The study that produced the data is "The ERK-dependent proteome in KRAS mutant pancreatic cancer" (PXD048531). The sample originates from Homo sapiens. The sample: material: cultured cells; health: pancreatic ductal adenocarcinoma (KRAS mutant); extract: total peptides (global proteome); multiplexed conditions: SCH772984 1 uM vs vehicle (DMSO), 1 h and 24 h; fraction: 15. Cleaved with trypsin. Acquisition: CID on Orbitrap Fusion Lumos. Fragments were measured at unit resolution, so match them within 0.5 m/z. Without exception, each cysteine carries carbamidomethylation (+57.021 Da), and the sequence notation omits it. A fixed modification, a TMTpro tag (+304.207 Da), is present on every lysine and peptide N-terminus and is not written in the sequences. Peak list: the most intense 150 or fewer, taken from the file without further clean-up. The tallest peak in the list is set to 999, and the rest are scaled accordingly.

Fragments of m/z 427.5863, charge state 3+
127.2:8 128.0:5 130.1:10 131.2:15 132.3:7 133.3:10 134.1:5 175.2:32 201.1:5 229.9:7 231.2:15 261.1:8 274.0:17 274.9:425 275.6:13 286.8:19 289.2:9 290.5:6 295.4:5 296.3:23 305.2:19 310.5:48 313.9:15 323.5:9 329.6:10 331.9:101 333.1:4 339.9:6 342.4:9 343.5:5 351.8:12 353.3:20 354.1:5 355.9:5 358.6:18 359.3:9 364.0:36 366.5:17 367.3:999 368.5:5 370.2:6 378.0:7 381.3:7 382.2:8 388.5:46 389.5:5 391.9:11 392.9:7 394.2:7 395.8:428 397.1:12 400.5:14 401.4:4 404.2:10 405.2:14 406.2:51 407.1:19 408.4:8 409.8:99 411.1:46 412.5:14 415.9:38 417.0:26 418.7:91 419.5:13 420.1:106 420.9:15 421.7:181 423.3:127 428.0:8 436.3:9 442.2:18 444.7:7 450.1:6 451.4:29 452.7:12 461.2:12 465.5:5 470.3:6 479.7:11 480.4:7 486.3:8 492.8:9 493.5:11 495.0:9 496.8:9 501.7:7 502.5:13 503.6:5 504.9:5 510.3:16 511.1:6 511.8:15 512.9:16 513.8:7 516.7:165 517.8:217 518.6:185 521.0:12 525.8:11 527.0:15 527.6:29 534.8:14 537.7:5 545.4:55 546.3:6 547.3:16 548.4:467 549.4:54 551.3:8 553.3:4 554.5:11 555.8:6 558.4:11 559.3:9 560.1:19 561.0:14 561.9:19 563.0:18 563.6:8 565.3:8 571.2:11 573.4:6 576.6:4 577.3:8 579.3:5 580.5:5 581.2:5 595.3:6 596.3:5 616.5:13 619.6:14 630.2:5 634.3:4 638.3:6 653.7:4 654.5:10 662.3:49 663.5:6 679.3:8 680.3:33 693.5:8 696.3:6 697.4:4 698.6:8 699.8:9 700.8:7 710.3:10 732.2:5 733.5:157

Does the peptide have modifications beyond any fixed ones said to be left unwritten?
Nope.

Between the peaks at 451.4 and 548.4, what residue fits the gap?
The separation is 97.0, consistent with proline (P) at residue mass 97.1.

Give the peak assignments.
451.4 = y1 +K, 548.4 = y2 +P, 274.9 = y2^2, 662.3 = y3 +N, 331.9 = y3^2, 310.5 = b4^2, 733.5 = b5 +N, 367.3 = b5^2, 406.2 = a1, 421.7 = parent-H2O^3, 549.4 = y2 iso1

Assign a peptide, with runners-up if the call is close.
EAGGNPK - high, 90%

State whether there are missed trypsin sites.
It has none.

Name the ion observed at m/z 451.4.
The ion at m/z 451.4 is y1, corresponding to the last residue (K), charge 1+.

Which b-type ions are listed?
b4 and b5.

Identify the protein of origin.
Talin-1 (TLN1, Q9Y490), residues 1781 to 1787.